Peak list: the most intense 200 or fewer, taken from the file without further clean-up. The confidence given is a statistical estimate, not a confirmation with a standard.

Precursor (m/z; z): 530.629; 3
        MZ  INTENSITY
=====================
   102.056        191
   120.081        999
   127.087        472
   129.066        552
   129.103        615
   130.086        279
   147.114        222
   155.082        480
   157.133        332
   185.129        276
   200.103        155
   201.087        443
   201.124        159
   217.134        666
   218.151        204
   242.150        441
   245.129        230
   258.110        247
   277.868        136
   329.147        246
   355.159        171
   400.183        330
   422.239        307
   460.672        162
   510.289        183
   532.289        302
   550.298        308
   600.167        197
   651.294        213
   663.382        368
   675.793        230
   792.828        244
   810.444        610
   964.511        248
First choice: IAGAEALGPFLQGFAK, very high
Modifications: none
Calculated monoisotopic mass: 1588.8613 Da
Intensity explained: 78%
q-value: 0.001
Source protein: Phosphate acetyltransferase (pta, S6A3H8)
Position in protein: 292-307
Neutral mass: 1588.865 Da
Annotated peaks: 147.114 (y1 +K) | 218.151 (y2 +A) | 422.239 (y4 +GF) | 550.298 (y5 +Q) | 663.382 (y6 +L) | 810.444 (y7 +F) | 185.129 (b2 +IA) | 242.150 (b3 +G) | 129.103 (y1-H2O) | 130.086 (y1-NH3) | 201.124 (y2-NH3) | 157.133 (a2) | 127.087 (int GP-CO) | 129.066 (int AG) | 155.082 (int GP) | 200.103 (int AGA) | 201.087 (int AE) | 217.134 (int PF-CO) | 245.129 (int PF) | 258.110 (int GAE) | 329.147 (int AGAE) | 102.056 (imm. E) | 120.081 (imm. F)

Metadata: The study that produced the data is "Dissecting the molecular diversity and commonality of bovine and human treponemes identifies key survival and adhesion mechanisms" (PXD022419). Sample conditions: organism: Treponema pedis; material: cell pellet. Protein digestion was performed with trypsin. Mass spectrometer used: Q Exactive.